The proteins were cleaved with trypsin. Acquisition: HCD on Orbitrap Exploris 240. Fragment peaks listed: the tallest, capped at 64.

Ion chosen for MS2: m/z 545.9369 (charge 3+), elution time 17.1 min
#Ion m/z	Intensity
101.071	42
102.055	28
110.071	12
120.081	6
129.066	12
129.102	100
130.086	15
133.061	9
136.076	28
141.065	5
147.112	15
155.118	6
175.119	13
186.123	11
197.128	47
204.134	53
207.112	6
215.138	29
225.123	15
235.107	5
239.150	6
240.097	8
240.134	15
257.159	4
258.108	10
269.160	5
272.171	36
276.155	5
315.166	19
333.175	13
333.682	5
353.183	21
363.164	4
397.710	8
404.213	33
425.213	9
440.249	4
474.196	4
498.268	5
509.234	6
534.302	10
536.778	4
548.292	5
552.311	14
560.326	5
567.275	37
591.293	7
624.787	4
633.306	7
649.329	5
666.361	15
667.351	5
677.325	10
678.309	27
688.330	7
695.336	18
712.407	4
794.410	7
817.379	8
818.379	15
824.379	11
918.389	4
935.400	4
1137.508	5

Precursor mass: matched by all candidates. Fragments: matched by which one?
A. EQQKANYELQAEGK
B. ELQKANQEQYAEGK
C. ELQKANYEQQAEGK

B

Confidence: 0.99
Explained peaks:
- 129.10: y1-18
- 204.13: y2
- 101.07: Imm-Q
- 567.28: y5
- 404.21: y4
- 215.14: a2
- 102.06: a1
- 136.08: Imm-Y
- 678.31: y6-17
- 353.18: b3-18
- 315.17: y3-18
- 695.34: y6
- 147.11: y1
- 225.12: b2-18
- 130.09: y1-17
- 666.36: b6-18
- 552.31: b5-18
- 333.18: y3
- 186.12: y2-18
- 824.38: y7
- 677.33: y6-18
- 258.11: internal-QE
- 397.71: b7-18^2
- 240.10: internal-QE-18
- 633.31: y11^2
- 688.33: y12-18^2
- 794.41: b7-18
- 207.11: internal-YA-28
- 333.68: b6-18^2
- 235.11: internal-YA
- 1137.51: y10
- 363.16: internal-QYA
- 935.40: y8-17
- 624.79: y11-17^2
- 257.16: internal-QK